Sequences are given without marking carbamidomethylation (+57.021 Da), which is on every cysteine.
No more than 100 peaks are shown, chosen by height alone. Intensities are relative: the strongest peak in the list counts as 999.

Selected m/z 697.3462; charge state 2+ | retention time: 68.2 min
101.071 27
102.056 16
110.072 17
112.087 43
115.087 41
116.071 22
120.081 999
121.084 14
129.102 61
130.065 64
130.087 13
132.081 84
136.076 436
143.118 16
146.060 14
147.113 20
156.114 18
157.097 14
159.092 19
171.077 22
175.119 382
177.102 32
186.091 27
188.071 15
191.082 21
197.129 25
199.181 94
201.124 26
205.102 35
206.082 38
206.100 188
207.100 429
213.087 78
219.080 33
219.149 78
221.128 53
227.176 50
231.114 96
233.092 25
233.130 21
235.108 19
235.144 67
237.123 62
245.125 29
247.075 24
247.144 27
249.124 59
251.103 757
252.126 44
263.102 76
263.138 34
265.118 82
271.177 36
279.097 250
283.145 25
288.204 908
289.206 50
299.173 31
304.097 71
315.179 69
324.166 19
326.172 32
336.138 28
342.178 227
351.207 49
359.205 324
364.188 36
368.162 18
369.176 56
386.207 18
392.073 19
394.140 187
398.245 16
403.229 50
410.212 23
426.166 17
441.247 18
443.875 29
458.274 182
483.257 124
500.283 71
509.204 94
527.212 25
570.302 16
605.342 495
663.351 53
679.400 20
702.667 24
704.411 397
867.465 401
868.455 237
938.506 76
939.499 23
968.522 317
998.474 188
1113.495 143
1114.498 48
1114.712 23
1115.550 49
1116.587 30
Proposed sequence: DYFTYVFVPSR, probability 99%
Elemental formula: C68H92N14O18 | Theoretical neutral mass: 1392.6714 Da | Mass error: +4.6 ppm | Matched intensity: 53% | Bonds covered: 8 of 10 | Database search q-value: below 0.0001 | Observed mass: 1392.678 Da
Peak labels: imm. F = 120.081, a2 = 251.103, y5 = 605.342, imm. Y = 136.076, y6 = 704.411, y1 = 175.119, y3 = 359.205, y8 = 968.522, b2 = 279.097, y3-NH3 = 342.178, y4 = 458.274, int. FT-H2O = 231.114, b4-H2O = 509.204, int. TY = 265.118, int. VF-CO = 219.149, int. YV-CO = 235.144, int. TY-CO = 237.123, int. FT = 249.124, int. FT-CO = 221.128, imm. R-NH3 = 112.087, int. TYV = 364.188, int. YV = 263.138, y2-NH3 = 245.125, int. VF = 247.144, b4 = 527.212, int. VP = 197.129, int. YVF = 410.212, y4-NH3 = 441.247, b3 = 426.166, imm. F 13C = 121.084
Another precursor seems to contribute: MFDMGFYPDLR (2+, m/z 696.31): y2 = 288.204, y3 = 403.229, y4 = 500.283, y5 = 663.351, y8 = 998.474

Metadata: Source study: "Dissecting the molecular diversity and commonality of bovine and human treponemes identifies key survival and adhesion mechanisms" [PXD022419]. Experimental condition: material: cell pellet. Cleaved with trypsin. Measurements were performed with Q Exactive as the instrument.